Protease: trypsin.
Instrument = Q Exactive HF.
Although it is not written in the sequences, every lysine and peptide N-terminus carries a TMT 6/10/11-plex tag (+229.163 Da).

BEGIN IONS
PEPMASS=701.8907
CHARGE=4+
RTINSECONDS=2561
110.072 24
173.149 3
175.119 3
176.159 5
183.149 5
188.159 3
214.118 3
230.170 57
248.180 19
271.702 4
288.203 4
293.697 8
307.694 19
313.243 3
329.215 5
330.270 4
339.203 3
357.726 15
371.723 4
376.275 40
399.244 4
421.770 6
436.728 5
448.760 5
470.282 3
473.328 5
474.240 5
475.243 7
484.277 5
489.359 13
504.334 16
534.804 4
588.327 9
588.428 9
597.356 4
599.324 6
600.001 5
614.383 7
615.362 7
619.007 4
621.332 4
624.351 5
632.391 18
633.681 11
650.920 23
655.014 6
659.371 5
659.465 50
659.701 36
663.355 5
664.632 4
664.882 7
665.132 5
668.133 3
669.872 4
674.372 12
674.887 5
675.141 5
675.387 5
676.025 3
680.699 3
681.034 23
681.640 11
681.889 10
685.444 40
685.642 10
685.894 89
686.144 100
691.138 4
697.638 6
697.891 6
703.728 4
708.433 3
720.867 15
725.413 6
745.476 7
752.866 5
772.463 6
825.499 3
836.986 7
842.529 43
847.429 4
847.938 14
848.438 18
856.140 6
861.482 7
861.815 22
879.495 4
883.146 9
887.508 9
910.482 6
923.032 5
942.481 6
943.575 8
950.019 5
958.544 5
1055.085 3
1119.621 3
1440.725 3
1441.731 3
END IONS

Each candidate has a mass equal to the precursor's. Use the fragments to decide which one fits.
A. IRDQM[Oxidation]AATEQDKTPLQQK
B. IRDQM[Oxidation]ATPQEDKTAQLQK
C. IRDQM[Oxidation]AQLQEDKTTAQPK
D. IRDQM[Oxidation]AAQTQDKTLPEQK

A.

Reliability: 99%
Ions assigned:
376.275 → y1
504.334 → y2
632.391 → y3
745.476 → y4
842.529 → y5
421.770 → y5(2+)
943.575 → y6
650.920 → y7(2+)
708.433 → y8(2+)
772.463 → y9(2+)
836.986 → y10(2+)
887.508 → y11(2+)
923.032 → y12(2+)
958.544 → y13(2+)
614.383 → b3
307.694 → b3(2+)
371.723 → b4(2+)
752.866 → b11(2+)
621.332 → b12(3+)
655.014 → b13(3+)
615.362 → y3-17
825.499 → y5-17
597.356 → b3-17
725.413 → b4-17
436.728 → b5-17(2+)
1440.725 → b11-64
685.894 → prec-64(4+)
697.638 → prec-17(4+)
339.203 → internal PLQ
230.170 → intact tag
686.144 → prec-64(4+) M+1
697.891 → prec-17(4+) M+1
1441.731 → b11-64 M+1